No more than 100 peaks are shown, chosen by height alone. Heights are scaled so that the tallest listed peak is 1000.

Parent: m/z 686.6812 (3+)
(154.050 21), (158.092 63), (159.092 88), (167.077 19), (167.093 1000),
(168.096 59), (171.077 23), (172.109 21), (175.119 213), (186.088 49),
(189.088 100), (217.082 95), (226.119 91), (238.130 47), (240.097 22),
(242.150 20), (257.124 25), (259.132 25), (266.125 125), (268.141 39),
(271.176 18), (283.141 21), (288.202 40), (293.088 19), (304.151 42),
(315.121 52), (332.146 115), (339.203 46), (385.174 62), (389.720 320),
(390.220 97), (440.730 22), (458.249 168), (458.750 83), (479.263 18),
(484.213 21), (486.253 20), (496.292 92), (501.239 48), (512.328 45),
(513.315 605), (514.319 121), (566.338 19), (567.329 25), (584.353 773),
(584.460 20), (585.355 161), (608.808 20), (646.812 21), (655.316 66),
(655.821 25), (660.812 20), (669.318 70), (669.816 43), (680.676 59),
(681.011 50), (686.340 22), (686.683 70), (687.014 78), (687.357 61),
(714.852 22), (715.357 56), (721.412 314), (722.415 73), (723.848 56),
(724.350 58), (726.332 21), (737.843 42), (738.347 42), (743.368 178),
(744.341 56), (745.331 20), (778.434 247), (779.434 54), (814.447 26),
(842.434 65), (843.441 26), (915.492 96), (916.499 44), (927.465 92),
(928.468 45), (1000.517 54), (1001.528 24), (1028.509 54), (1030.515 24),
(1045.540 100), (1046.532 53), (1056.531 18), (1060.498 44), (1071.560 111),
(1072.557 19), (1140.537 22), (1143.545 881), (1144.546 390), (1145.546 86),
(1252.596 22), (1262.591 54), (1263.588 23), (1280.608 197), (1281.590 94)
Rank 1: SEAGRIEVWDHH(+57.02)APQLR, 0.85 or SEAGRIEVWDH(+57.02)HAPQLR, 0.05
Molecular formula: C89H136N30O27
Precursor mass error: +1.3 ppm
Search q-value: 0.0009
Stretches of unproven order: S1-E2, A3-R5, I6-E7, P14-Q15
Annotated peaks (first sequence): y1-NH3 at 158.092 | Imm-W at 159.092 | y1 at 175.119 | a2 at 189.088 | b2 at 217.082 | internal-PQ at 226.119 | internal-H(+57.02)A-CO at 238.130 | internal-QL at 242.150 | internal-H(+57.02)A at 266.125 | y2-NH3 at 271.176 | y2 at 288.202 | internal-HH(+57.02)-CO at 304.151 | internal-HH(+57.02) at 332.146 | internal-PQL at 339.203 | y6++ at 389.720 | y6++ isotope at 390.220 | y7++ at 458.249 | y7++ isotope at 458.750 | b5-NH3 at 484.213 | y4-NH3 at 496.292 | b5 at 501.239 | y4 at 513.315 | y4 isotope at 514.319 | y5-NH3 at 567.329 | y5 at 584.353 | y5 isotope at 585.355 | y9++ at 608.808 | parent-H2O+++ at 680.676 | parent-H2O+++ isotope at 681.011 | parent+++ at 686.683 | parent+++ isotope at 687.014 | b12++ at 737.843 | b12++ isotope at 738.347 | b7 at 743.368 | y6 at 778.434 | y6 isotope at 779.434 | a8 at 814.447 | b8 at 842.434 | b8 isotope at 843.441 | y7 at 915.492 | y7 isotope at 916.499 | a9 at 1000.517 | a9 isotope at 1001.528 | b9 at 1028.509 | y8 at 1030.515 | b10 at 1143.545 | b10 isotope at 1144.546 | b10 2nd isotope at 1145.546 | b11-H2O at 1262.591 | b11-H2O isotope at 1263.588 | b11 at 1280.608

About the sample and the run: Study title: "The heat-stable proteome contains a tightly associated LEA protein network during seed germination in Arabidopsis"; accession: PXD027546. Source organism: Arabidopsis thaliana. Heat-stable protein fraction (95 °C, 10 min); filter-aided urea digestion with trypsin/Lys-C; C18 desalting; nanoLC on a PepMap C18 25 cm column with a 120 min gradient; Q Exactive HF, data-dependent top-10 positive-mode acquisition. Conditions of this sample: strain: Col-0; genotype: wild type; extract: heat-stable protein fraction. Digestion enzyme: trypsin. Acquisition: HCD on Q Exactive HF.